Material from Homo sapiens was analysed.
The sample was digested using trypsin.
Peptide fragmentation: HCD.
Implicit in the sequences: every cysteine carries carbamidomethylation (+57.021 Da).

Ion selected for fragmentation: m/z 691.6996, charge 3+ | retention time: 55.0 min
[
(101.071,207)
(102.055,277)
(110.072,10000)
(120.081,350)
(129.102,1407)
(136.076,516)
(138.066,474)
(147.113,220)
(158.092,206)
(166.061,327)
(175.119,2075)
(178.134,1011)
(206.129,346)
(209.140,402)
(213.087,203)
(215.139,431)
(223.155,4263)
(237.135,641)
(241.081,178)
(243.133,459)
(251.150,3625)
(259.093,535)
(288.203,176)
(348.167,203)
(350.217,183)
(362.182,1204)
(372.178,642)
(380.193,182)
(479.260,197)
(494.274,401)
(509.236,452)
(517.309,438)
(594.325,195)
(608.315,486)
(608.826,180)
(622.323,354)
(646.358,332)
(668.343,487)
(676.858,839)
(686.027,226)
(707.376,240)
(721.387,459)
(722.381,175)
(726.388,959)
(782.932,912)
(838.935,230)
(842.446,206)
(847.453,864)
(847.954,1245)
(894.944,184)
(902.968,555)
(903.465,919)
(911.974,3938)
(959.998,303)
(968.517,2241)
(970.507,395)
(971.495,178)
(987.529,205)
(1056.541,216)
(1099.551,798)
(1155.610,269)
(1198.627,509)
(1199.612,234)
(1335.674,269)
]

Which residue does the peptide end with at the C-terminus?
R, arginine.

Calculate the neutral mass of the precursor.
It is 2072.077 Da, since (m/z − 1.00728) × 3 gives that value.

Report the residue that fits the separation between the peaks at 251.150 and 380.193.
The gap equals 129.043 and corresponds to glutamate (E), which has a residue mass of 129.043.

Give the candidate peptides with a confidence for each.
HLEEIVHVEQGREQTLR
Match confidence: confident
Alternatives: -

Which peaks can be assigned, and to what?
| m/z | ion |
|---|---|
| 110.07 | immonium H |
| 223.16 | a2 |
| 911.97 | y15++ |
| 251.15 | b2 |
| 968.52 | y16++ |
| 175.12 | y1 |
| 847.95 | y14++ iso1 |
| 362.18 | b3-H2O |
| 726.39 | y12++ |
| 903.47 | y15-NH3++ |
| 782.93 | y13++ |
| 847.45 | y14++ |
| 676.86 | y11++ |
| 1099.55 | y9-NH3 |
| 372.18 | LEE internal |
| 237.14 | VH internal |
| 902.97 | y15-H2O++ |
| 259.09 | EE internal |
| 1198.63 | y10-NH3 |
| 668.34 | y11-NH3++ |
| 608.32 | y15+++ |
| 243.13 | LE internal |
| 721.39 | b6 |
| 509.24 | b4 |
| 517.31 | y4 |
| 215.14 | TL internal |
| 209.14 | VH-CO internal |
| 494.27 | y8++ |
| 970.51 | y8-NH3 |
| 622.32 | b5 |
| 646.36 | y5 |
| 960.00 | y16-NH3++ |
| 102.06 | immonium E |
| 1335.67 | y11-NH3 |
| 838.94 | y14-NH3++ |
| 686.03 | precursor-NH3+++ |
| 101.07 | immonium Q |
| 158.09 | y1-NH3 |
| 842.45 | y7-NH3 |
| 987.53 | y8 |
| 479.26 | b8++ |
| 594.33 | a5 |
| 350.22 | IVH internal |
| 380.19 | b3 |
| 241.08 | EE-H2O internal |
| 288.20 | y2 |